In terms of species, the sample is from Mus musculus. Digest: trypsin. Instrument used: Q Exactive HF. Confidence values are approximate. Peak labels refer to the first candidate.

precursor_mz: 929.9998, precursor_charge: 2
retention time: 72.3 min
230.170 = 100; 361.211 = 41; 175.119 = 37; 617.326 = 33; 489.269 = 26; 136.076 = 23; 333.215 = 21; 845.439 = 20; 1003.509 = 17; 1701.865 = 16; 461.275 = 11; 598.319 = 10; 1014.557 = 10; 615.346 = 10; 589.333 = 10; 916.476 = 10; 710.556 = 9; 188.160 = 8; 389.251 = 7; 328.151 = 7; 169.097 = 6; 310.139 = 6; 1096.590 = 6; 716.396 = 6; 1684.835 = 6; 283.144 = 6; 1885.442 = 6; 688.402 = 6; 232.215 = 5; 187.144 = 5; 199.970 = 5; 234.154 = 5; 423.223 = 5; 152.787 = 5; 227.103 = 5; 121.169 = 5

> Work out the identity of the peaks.
230.17 -> cleaved tag; 361.21 -> b1; 175.12 -> y1; 617.33 -> b3; 489.27 -> b2; 333.22 -> a1; 845.44 -> b5; 1003.51 -> b7; 461.28 -> a2; 598.32 -> y5-NH3; 1014.56 -> y9; 615.35 -> y5; 589.33 -> a3; 916.48 -> b6; 389.25 -> y3; 328.15 -> PET internal; 310.14 -> PET-H2O internal; 716.40 -> b4; 688.40 -> a4; 227.10 -> PE internal

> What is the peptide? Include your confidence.
1. [TMT6plex]-MQQVEASLQPETLR 0.99

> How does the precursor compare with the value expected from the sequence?
The calculated m/z comes out at 929.9983, for an error of +1.6 ppm.

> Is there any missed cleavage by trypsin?
No, none.

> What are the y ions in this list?
y1, y3, y5 and y9.

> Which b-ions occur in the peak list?
b1, b2, b3, b4, b5, b6 and b7.